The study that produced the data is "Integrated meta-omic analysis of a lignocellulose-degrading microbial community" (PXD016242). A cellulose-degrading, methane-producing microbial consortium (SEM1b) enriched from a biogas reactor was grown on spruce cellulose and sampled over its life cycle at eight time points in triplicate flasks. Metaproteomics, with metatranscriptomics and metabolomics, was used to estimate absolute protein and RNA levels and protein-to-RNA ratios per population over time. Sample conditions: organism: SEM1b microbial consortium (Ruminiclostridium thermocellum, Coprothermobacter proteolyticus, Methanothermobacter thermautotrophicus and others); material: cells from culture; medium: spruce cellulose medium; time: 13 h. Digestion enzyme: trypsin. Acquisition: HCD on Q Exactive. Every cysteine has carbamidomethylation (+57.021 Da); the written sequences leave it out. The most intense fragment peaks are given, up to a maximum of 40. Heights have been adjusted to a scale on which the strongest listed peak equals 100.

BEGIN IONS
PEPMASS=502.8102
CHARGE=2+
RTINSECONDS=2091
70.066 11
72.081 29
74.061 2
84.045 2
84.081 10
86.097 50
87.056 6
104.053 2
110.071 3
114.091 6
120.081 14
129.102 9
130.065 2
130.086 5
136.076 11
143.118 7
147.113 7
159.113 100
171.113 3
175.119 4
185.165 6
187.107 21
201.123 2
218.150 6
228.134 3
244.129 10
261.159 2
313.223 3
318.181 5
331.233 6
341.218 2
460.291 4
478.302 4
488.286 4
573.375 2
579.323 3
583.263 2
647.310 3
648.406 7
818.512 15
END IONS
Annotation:
147.11 y1 +K
218.15 y2 +A
331.23 y3 +I
478.30 y4 +F
648.41 y6 +GL
818.51 y8 +GL
187.11 b2 +SV
244.13 b3 +G
129.10 y1-H2O
130.09 y1-NH3
201.12 y2-NH3
313.22 y3-H2O
460.29 y4-H2O
159.11 a2
143.12 internal GL-CO
171.11 internal GL
228.13 internal GLG
261.16 internal LF
318.18 internal GLF
341.22 internal GLGL
72.08 V immonium
84.08 K-NH3 immonium
86.10 L/I immonium
120.08 F immonium
Likeliest peptide: SVGLGLFIAK (confidence 99%)
Explained intensity: 83%
Cleavages seen: 7 of 9
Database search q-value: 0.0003
Protein: histidine kinase (COPRO5265_1150, B5Y9L1)
Protein positions: 249-258
Taxon: Coprothermobacter proteolyticus